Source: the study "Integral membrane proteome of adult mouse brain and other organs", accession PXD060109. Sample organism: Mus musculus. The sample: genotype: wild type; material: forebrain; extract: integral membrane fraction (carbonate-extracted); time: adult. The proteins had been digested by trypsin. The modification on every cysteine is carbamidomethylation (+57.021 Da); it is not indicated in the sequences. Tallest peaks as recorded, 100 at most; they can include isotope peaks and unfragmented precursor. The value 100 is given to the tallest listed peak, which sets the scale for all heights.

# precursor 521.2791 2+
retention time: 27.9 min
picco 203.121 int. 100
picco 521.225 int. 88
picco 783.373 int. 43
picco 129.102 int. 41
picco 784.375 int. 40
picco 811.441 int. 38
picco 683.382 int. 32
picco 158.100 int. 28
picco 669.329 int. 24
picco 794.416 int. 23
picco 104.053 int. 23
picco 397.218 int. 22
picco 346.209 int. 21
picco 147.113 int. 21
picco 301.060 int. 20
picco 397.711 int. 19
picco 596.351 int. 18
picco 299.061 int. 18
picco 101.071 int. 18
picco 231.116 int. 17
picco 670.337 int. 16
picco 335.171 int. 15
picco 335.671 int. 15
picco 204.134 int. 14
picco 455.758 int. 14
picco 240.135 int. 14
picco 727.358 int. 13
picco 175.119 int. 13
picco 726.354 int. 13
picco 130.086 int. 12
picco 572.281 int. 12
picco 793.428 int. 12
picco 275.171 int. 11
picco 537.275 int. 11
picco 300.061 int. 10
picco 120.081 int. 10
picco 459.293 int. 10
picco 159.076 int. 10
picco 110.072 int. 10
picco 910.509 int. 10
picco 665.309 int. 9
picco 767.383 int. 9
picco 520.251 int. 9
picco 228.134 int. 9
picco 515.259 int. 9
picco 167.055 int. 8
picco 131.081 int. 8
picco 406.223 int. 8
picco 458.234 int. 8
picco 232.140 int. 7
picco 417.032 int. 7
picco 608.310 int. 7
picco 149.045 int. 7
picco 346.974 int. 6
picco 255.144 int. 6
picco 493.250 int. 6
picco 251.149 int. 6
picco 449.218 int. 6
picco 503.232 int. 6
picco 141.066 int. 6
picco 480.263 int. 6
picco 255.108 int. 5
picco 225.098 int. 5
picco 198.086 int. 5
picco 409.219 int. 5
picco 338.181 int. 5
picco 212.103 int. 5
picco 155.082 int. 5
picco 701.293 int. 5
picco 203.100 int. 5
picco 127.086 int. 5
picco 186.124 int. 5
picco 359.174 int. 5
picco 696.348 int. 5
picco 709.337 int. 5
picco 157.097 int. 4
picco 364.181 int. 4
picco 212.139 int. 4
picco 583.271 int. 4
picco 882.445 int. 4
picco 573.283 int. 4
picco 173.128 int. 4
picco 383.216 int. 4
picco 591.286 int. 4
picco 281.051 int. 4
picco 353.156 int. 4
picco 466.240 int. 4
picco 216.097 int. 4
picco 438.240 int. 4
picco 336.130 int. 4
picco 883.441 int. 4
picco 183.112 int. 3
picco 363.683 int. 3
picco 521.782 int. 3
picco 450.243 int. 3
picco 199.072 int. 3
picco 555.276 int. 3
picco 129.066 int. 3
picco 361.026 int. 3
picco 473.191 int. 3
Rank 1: MVQSHLAAGK, 0.99
Calculated monoisotopic mass: 1040.5437 Da
Precursor mass error: -0.1 ppm
Cleavages seen: 9 of 9
From protein: Synaptotagmin-7 (Syt7, A0A498WGM0)
Taxon: Mus musculus
Order taken from the database: none
Explained peaks: Imm-Q at 101.071, Imm-M at 104.053, Imm-H at 110.072, AG internal at 129.066, y1-18 at 129.102, y1-17 at 130.086, y1 at 147.113, y2-18 at 186.124, QS-18 internal at 198.086, a2 at 203.121, y2 at 204.134, QS internal at 216.097, SH internal at 225.098, VQ internal at 228.134, b2 at 231.116, HL internal at 251.149, y3 at 275.171, SHL internal at 338.181, y4 at 346.209, QSH internal at 353.156, b3 at 359.174, y8-18^2 at 397.218, y8-17^2 at 397.711, y8^2 at 406.223, SHLA internal at 409.219, y9^2 at 455.758, y5 at 459.293, QSHL internal at 466.240, b5 at 583.271, y6 at 596.351, y7 at 683.382, b6 at 696.348, b7 at 767.383, y8-18 at 793.428, y8-17 at 794.416, y8 at 811.441, y9 at 910.509
Further peaks fit a co-eluting peptide: GTVGGPGGPEGR [z=2] - b2 at 159.076, y1 at 175.119, y2 at 232.140, y4 at 458.234, y5 at 515.259, y6 at 572.281, y7 at 669.329, y8 at 726.354, y9 at 783.373, y10 at 882.445